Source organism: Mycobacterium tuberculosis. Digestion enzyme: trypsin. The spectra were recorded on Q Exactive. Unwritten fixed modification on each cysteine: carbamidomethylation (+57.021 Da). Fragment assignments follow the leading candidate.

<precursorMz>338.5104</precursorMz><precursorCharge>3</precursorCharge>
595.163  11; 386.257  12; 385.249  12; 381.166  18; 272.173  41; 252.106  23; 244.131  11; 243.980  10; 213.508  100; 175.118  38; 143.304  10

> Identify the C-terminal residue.
R, that is, arginine.

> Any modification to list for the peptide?
No, none to report.

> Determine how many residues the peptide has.
The peptide has 8 residues.

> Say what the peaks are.
175.118,y1 +R
272.173,y2 +P
385.249,y3 +L
252.106,b2 +HN
381.166,b3-H2O

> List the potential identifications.
HNFTELPR [firm]

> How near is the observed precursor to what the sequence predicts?
Using the theoretical m/z of 338.5103, one obtains an error of +0.3 ppm.